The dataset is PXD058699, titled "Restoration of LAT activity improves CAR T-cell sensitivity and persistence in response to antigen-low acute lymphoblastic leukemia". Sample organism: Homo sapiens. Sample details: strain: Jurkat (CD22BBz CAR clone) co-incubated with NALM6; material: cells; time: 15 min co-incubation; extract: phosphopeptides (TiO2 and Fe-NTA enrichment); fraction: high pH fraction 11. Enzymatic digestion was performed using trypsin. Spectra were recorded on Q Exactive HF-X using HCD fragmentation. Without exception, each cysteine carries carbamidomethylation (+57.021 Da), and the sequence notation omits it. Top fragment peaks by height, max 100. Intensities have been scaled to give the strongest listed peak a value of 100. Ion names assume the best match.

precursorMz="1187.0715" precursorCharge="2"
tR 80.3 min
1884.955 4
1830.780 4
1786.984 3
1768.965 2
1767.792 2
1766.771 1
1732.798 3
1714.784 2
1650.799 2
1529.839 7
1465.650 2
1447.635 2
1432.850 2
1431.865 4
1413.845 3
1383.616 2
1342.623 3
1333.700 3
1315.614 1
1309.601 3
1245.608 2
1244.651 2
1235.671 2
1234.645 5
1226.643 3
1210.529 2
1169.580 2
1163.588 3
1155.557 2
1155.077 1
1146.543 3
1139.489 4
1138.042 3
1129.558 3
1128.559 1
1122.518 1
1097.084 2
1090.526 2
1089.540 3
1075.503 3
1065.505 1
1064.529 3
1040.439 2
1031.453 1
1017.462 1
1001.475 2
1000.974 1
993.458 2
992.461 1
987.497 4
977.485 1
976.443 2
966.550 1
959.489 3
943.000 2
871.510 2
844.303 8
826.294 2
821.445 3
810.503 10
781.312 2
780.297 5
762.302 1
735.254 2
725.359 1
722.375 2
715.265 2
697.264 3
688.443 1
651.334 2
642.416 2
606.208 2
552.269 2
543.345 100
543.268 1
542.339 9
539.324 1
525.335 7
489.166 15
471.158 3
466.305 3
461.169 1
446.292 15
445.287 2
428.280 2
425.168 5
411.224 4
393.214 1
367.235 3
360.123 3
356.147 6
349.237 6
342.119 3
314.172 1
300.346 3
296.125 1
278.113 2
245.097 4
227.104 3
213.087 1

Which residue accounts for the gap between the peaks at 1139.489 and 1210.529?
The spacing of 71.040 matches alanine (A), whose residue mass is 71.037.

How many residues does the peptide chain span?
22 amino acid residues.

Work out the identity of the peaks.
349.237 y3 +PTK[Label:2H(4)], 446.292 y4 +P, 543.345 y5 +P, 642.416 y6 +V, 810.503 y8 +PA, 977.485 y9 +S[Phospho], 1064.529 y10 +S, 1163.588 y11 +V, 1234.645 y12 +A, 1333.700 y13 +V, 1529.839 y15 +PV, 1884.955 y18 +PEE, 943.000 y18²⁺, 245.097 b2 +M[Oxidation]P, 360.123 b3 +D, 489.166 b4 +E, 715.265 b6 +PE, 844.303 b7 +E, 1040.439 b9 +PV, 1139.489 b10 +V, 1210.529 b11 +A, 1309.601 b12 +V, 1830.780 b17, 428.280 y4-H2O, 525.335 y5-H2O, 959.489 y9-H2O, 966.550 y10-H3PO4, 1431.865 y15-H3PO4, 1786.984 y18-H3PO4, 296.125 b3-CH4SO, 342.119 b3-H2O, 425.168 b4-CH4SO, 471.158 b4-H2O, 826.294 b7-H2O, 1075.503 b10-CH4SO, 1245.608 b12-CH4SO, 1465.650 b14-H3PO4, 1732.798 b17-H3PO4, 461.169 a4, 213.087 int. PD, 227.104 int. EP, 356.147 int. EPE, 367.235 int. PVVA, 393.214 int. PPPT, 466.305 int. PVVAV, 552.269 int. PEEPV, 651.334 int. PEEPVV, 697.264 int. PDEPEE

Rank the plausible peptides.
M[Oxidation]PDEPEEPVVAVSS[Phospho]PAVPPPTK[Label:2H(4)]
ID confidence: fairly confident
Other possibilities: M[Oxidation]PDEPEEPVVAVS[Phospho]SPAVPPPTK[Label:2H(4)], doubtful
The doubt is over which residue is modified.

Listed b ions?
b2, b3, b4, b6, b7, b9, b10, b11, b12 and b17.

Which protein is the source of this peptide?
Bromodomain-containing protein 4 (BRD4, O60885), residues 457 to 478.

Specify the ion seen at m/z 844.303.
The ion b7 accounts for m/z 844.303: the first 7 residues (MPDEPEE), charge 1+.

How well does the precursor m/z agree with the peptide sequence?
Error +5.2 ppm vs. calculated m/z 1187.0653.